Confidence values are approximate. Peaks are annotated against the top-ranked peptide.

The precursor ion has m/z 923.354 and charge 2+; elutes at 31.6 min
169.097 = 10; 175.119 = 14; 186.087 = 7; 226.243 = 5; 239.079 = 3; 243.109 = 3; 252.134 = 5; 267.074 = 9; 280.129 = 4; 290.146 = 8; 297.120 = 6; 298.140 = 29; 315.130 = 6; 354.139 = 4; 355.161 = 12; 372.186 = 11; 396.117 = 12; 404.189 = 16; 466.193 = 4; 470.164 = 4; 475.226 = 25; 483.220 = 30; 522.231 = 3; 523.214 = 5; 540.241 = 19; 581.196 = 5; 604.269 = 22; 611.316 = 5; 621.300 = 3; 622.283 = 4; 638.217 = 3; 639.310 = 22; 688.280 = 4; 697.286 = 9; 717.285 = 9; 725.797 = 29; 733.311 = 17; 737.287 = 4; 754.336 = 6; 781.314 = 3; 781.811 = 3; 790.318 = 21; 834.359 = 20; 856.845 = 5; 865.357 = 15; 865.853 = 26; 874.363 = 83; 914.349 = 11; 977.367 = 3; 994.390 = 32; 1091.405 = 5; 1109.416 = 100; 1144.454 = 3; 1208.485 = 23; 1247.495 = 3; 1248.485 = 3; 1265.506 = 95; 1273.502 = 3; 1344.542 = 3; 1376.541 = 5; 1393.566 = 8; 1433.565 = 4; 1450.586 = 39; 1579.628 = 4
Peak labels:
ion	m/z
y1	175.12
y2	290.15
y3	404.19
y4	475.23
y5	604.27
y6	733.31
y7	834.36
y8	994.39
y9	1109.42
y10	1208.49
y11	1265.51
y12	1393.57
y12++	697.29
y13	1450.59
y13++	725.80
y14	1579.63
y14++	790.32
b2	267.07
b3	396.12
b5	581.20
b6	638.22
b7	737.29
y8-NH3	977.37
y9-H2O	1091.41
y11-H2O	1247.50
y11-NH3	1248.49
y12-NH3	1376.54
y12-H2O++	688.28
y13-NH3	1433.57
y13-NH3++	717.29
y14-H2O++	781.31
y14-NH3++	781.81
b2-H3PO4	169.10
b3-H3PO4	298.14
b4-H3PO4	355.16
b5-H3PO4	483.22
b6-H3PO4	540.24
b7-H3PO4	639.31
b8-H3PO4	754.34
b11-H3PO4	1144.45
b12-H3PO4	1273.50
b13-H3PO4	1344.54
a2	239.08
parent-H3PO4++	874.36
parent-H2O++	914.35
int GQ	186.09
int GQG	243.11
int EGQ-H2O	297.12
int EGQ	315.13
Possible peptides:
  S[Phospho]VEGQGVDC[Carbamidomethyl]TEEANDR 0.99
Matched intensity: 89% | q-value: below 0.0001 | Precursor neutral mass: 1844.693 Da | Order taken from the database: S1-V2

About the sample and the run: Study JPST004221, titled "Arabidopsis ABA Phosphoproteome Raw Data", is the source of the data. Sampled organism(s): Arabidopsis thaliana. Recorded for this sample: strain: Col-0; genotype: wild type; material: shoot; treatment: abscisic acid (ABA); dose: 50 µM; time: 90 min; extract: phosphopeptide enrichment (HAMMOC). Digestion protease: trypsin. MS instrument: Q Exactive | fragmentation: HCD.